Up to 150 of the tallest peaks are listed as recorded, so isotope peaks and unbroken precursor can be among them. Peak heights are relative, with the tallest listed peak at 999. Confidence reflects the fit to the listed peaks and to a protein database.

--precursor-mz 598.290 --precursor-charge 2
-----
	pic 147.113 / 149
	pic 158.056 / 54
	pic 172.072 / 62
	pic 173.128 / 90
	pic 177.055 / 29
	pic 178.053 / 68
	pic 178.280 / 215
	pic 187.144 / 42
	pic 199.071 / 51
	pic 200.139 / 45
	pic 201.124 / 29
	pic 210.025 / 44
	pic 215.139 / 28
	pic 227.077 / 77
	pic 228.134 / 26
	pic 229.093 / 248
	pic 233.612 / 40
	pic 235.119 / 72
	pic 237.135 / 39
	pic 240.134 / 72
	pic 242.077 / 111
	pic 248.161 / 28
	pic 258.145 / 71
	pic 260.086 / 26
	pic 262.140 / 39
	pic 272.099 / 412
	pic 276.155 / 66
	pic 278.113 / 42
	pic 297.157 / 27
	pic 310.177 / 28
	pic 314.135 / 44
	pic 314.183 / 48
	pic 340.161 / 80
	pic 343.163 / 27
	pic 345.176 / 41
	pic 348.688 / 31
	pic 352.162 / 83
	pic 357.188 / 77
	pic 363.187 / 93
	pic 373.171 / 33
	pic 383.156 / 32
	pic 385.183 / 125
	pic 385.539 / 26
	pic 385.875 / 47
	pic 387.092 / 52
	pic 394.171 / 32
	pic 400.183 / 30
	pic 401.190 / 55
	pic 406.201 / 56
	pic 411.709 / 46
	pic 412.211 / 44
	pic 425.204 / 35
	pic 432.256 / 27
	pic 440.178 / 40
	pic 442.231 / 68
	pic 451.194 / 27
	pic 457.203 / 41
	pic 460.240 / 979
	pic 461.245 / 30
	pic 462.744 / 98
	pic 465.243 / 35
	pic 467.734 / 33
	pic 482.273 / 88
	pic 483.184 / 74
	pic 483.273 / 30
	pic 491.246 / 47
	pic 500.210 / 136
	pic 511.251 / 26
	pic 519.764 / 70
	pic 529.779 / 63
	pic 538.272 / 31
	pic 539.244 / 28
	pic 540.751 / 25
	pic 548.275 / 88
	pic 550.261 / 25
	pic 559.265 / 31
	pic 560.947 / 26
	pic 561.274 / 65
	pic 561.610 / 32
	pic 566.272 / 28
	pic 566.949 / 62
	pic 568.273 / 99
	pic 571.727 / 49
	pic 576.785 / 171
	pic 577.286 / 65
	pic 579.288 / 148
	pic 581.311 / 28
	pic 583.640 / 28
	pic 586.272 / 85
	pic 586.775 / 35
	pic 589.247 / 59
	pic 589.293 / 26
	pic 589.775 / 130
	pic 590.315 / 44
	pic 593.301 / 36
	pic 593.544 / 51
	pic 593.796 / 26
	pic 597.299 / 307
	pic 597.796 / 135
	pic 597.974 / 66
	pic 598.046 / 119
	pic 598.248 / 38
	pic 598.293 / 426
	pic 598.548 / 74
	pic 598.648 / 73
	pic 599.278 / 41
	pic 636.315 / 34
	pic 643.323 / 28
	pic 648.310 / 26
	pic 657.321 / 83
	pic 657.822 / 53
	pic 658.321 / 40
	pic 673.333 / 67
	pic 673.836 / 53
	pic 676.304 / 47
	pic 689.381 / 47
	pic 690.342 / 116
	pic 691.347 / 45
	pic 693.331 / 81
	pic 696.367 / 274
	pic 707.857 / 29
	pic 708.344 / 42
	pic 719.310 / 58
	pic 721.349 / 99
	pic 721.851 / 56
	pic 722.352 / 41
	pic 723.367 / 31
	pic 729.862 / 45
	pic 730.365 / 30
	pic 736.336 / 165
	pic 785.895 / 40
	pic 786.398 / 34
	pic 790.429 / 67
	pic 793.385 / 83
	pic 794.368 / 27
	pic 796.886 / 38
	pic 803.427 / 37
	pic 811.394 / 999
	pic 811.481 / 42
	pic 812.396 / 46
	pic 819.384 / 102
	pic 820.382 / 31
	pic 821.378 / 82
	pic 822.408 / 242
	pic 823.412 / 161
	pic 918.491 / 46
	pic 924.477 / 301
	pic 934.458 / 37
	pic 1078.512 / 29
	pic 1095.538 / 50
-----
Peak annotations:
  147.11 y1 +K
  276.16 y2 +E
  363.19 y3 +S
  460.24 y4 +P
  696.37 y6 +VH
  348.69 y6++
  811.39 y7 +D
  406.20 y7++
  924.48 y8 +I
  462.74 y8++
  519.76 y9++ +N
  1095.54 y10 +G
  548.28 y10++
  158.06 b2 +[Carbamyl]-GG
  272.10 b3 +N
  385.18 b4 +I
  500.21 b5 +D
  736.34 b7 +VH
  258.15 y2-H2O
  345.18 y3-H2O
  442.23 y4-H2O
  579.29 y5-H2O
  793.39 y7-H2O
  794.37 y7-NH3
  511.25 y9-NH3++
  1078.51 y10-NH3
  483.18 b5-NH3
  719.31 b7-NH3
  357.19 a4
  708.34 a7
  589.78 precursor-NH3++
  598.29 precursor++
  172.07 int GN
  200.14 int NI-CO
  228.13 int NI
  235.12 int HP
  237.14 int VH
  314.14 int PSE
  343.16 int NID
  352.16 int DVH
  400.18 int GNID
  451.19 int HPSE
  465.24 int IDVH
  461.25 y4 iso1
  812.40 y7 iso1
Shortlist:
- [Carbamyl]-GGNIDVHPSEK [0.90]
Elemental formula: C49H78N16O19
Calculated monoisotopic mass: 1194.5629 Da
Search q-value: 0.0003
Residues the ladder does not order: V6-H7

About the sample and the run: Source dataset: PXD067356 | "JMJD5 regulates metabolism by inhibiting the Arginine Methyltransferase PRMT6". Species in the dataset: Homo sapiens and Mus musculus. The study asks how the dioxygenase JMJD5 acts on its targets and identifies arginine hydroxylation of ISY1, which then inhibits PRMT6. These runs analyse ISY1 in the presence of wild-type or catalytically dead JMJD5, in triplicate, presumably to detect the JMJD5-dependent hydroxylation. Sample details: genotype: JMJD5 catalytically dead mutant. The digest was prepared with trypsin. Fragment spectra were generated by HCD and measured on Orbitrap Fusion Lumos.